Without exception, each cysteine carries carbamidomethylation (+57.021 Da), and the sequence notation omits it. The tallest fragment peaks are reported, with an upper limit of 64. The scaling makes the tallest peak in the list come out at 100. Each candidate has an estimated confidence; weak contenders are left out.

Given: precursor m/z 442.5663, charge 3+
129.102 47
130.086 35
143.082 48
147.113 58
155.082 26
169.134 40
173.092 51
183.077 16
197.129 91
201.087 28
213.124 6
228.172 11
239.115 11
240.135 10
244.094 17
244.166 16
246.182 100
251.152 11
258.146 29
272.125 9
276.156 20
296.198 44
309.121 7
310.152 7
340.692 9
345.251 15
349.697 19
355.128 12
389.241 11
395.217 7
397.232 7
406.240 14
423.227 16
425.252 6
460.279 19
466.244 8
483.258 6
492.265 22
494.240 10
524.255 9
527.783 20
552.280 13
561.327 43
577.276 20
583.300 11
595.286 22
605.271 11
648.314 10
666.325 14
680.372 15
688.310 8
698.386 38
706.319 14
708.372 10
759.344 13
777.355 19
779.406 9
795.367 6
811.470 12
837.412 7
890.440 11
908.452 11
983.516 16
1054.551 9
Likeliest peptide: AAEAGDLHTALEK
Probability correct: 90%
Runners-up: none
Chemical formula: C56H92N16O21
Precursor mass error: +11.1 ppm
Cleavages seen: 10 of 12
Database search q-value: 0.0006
Stretches of unproven order: G5-D6
Peak assignments:
| m/z | ion |
|---|---|
| 147.113 | y1 +K |
| 276.156 | y2 +E |
| 389.241 | y3 +L |
| 460.279 | y4 +A |
| 561.327 | y5 +T |
| 698.386 | y6 +H |
| 349.697 | y6 2+ |
| 811.470 | y7 +L |
| 406.240 | y7 2+ |
| 983.516 | y9 +GD |
| 492.265 | y9 2+ |
| 1054.551 | y10 +A |
| 527.783 | y10 2+ |
| 143.082 | b2 +AA |
| 272.125 | b3 +E |
| 129.102 | y1-H2O |
| 130.086 | y1-NH3 |
| 258.146 | y2-H2O |
| 680.372 | y6-H2O |
| 340.692 | y6-H2O 2+ |
| 397.232 | y7-H2O 2+ |
| 483.258 | y9-H2O 2+ |
| 583.300 | y11-H2O 2+ |
| 244.094 | int(AGD) |
| 310.152 | int(HTA) |

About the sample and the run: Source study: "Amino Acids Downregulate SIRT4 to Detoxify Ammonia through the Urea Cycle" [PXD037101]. The sample was obtained from Mus musculus. The sample: material: liver; extract: carbamyl-lysine peptide immunoenrichment. Proteolytic enzyme: trypsin. Mass spectrometer: Orbitrap Fusion Lumos. Fragmentation method: HCD.